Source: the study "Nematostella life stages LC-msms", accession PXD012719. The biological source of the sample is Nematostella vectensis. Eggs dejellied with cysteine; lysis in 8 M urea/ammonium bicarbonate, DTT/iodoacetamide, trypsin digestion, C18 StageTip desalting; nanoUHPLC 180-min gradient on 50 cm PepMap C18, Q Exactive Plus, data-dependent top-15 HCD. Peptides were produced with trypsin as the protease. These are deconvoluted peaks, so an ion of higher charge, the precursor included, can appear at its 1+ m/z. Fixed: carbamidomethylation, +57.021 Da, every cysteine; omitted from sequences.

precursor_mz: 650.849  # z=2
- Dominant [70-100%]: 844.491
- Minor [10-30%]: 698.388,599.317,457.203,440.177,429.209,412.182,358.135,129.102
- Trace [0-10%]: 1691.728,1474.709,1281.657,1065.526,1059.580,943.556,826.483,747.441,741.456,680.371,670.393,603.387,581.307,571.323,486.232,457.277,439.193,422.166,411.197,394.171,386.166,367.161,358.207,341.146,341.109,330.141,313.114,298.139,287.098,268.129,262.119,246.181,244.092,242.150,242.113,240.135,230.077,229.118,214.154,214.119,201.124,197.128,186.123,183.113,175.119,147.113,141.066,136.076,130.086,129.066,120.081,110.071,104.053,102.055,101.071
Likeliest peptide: AGDNVPGSPFLVK (confidence 99%)
Modifications: none; Elemental formula: C59H93N15O18; Matched intensity: 68%; Cleavages seen: 8 of 12; Source protein: Calponin-homology (CH) domain-containing protein (NEMVEDRAFT_v1g239614, A7RNL3); Location: 1943-1955; Precursor neutral mass: 1299.683 Da
Peak assignments: 101.071 a(2), 120.081 imm. F, 129.066 b(2), 129.102 y(1)-H2O, 130.086 y(1)-NH3, 147.113 y(1), 186.123 internal-NV-CO, 197.128 internal-VP, 214.119 internal-NV, 230.077 internal-DN, 242.113 internal-PGS, 244.092 b(3), 246.181 y(2), 287.098 internal-GDN, 330.141 a(4), 341.109 b(4)-NH3, 358.135 b(4), 386.166 internal-GDNV, 429.209 a(5), 439.193 b(5)-H2O, 440.177 b(5)-NH3, 457.203 b(5), 457.277 internal-PFLV, 486.232 internal-PGSPF, 599.317 internal-PGSPFL, 603.387 y(5), 747.441 y(7), 826.483 y(8)-H2O, 844.491 y(8), 943.556 y(9)